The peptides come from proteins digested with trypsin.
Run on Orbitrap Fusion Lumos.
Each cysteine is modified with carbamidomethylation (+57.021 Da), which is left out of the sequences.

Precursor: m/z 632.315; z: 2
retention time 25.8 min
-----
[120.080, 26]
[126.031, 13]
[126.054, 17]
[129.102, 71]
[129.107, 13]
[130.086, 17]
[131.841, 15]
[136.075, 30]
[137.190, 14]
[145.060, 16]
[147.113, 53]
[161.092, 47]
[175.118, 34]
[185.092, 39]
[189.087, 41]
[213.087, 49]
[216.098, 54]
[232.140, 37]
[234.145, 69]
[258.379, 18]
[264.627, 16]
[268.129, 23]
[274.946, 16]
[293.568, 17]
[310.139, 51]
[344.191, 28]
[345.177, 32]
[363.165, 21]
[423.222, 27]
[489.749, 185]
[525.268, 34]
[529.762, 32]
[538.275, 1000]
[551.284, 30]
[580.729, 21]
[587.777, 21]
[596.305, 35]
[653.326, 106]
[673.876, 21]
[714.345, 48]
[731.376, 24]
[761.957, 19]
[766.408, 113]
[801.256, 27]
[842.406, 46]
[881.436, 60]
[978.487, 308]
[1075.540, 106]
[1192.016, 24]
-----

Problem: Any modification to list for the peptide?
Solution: No reportable modification.

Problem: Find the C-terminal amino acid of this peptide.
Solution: Lysine, symbol K.

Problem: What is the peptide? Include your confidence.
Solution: TSPPDLGAYQSK
Certainty: high

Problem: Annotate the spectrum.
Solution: y1-18 (129.102), y1-17 (130.086), Y immonium (136.075), y1 (147.113), a2 (161.092), internal SP (185.092), b2 (189.087), internal PD (213.087), internal QS (216.098), y2 (234.145), b3-18 (268.129), internal PPD (310.139), y3-18 (344.191), y3-17 (345.177), internal AYQ (363.165), internal PPDL (423.222), y9^2 (489.749), y4 (525.268), y10-17^2 (529.762), y10^2 (538.275), internal PPDLGA (551.284), y5 (596.305), y6 (653.326), y7 (766.408), y8 (881.436), y9 (978.487), y10 (1075.540)

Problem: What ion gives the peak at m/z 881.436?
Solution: Ion: y8. m/z: 881.436. Corresponds to the last 8 residues (DLGAYQSK), charge 1+.